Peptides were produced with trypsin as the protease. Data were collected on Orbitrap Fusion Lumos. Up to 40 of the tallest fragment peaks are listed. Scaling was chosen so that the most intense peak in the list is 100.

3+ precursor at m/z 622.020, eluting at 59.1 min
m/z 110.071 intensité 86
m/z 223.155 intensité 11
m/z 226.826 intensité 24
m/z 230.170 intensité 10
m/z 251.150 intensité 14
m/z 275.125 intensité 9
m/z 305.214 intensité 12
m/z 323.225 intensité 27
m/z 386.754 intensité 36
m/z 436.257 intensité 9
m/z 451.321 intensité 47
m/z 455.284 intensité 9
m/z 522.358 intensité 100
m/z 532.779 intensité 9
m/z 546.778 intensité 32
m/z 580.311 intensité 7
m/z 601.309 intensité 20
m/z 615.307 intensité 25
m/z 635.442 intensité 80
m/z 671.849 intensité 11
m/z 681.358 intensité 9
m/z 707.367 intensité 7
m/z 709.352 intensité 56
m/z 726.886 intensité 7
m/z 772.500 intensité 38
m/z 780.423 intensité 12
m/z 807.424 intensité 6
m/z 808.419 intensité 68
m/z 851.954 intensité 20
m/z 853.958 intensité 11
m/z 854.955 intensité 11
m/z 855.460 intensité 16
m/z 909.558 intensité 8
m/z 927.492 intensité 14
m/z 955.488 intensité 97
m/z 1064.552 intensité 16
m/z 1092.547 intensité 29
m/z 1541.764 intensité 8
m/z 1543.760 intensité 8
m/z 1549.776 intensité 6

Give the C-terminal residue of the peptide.
K, lysine.

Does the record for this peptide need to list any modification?
Affirmative: a TMTpro tag on the N-terminus and a TMTpro tag on K11.

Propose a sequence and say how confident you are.
1. (+304.21)-MGSEVFHHLAK(+304.21), 99%

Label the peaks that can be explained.
451.321 is y1, 522.358 is y2, 635.442 is y3, 772.500 is y4, 386.754 is y4++, 909.558 is y5, 455.284 is y5++, 436.257 is b1, 580.311 is b3, 709.352 is b4, 808.419 is b5, 955.488 is b6, 1092.547 is b7, 546.778 is b7++, 615.307 is b8++, 671.849 is b9++, 707.367 is b10++, 681.358 is a4, 780.423 is a5, 927.492 is a6, 1064.552 is a7, 223.155 is internal-HL-CO, 251.150 is internal-HL, 275.125 is internal-HH, 110.071 is imm. H, 305.214 is intact tag

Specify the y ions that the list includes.
y1, y2, y3, y4 and y5.